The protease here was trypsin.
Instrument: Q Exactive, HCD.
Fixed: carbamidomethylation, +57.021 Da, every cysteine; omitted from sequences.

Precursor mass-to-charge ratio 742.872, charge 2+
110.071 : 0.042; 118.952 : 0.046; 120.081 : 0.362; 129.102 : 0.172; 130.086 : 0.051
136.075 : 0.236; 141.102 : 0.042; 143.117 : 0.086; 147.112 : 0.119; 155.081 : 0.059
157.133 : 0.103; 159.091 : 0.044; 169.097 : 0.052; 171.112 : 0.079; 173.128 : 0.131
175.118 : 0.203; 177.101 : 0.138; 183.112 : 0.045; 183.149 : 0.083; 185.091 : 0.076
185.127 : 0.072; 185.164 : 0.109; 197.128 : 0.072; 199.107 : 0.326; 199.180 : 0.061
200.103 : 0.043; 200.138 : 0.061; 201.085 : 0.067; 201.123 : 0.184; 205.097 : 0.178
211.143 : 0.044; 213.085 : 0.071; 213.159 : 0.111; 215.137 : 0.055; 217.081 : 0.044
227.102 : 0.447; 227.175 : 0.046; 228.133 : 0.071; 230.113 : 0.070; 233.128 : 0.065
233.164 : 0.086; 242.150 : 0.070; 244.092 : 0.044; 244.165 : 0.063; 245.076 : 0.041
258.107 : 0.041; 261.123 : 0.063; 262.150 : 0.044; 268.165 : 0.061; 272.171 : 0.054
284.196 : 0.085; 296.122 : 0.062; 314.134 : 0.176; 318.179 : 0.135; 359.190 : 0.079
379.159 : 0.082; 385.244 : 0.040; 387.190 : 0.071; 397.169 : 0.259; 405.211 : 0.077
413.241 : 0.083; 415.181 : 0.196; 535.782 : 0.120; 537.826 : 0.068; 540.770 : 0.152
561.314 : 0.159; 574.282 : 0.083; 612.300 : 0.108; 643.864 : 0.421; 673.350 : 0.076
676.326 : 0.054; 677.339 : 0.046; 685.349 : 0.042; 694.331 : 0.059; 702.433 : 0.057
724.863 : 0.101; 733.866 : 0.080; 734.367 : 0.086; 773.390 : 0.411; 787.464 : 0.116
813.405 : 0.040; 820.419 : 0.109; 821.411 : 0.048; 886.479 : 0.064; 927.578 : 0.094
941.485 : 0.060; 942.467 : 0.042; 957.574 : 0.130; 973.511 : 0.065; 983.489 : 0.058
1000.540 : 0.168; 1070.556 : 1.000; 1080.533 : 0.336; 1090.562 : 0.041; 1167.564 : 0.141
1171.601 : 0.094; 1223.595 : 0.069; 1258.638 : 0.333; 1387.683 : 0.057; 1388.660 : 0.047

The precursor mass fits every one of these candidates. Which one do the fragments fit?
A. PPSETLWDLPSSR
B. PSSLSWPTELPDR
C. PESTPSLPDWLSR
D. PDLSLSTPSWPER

Option: C; peptide: PESTPSLPDWLSR.

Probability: 99%
Assigned peaks: imm(W) (159.091), y1 (175.118), a2 (199.107), b2 (227.102), y2 (262.150), b3-H2O (296.122), b3 (314.134), b4-H2O (397.169), b4 (415.181), y9^2+ (535.782), y4 (561.314), y12-H2O^2+ (685.349), b7-H2O (694.331), p-H2O^2+ (733.866), p-NH3^2+ (734.367), y6 (773.390), y7 (886.479), y8 (973.511), y9 (1070.556), y10 (1171.601), b11 (1223.595), y11 (1258.638), y12 (1387.683)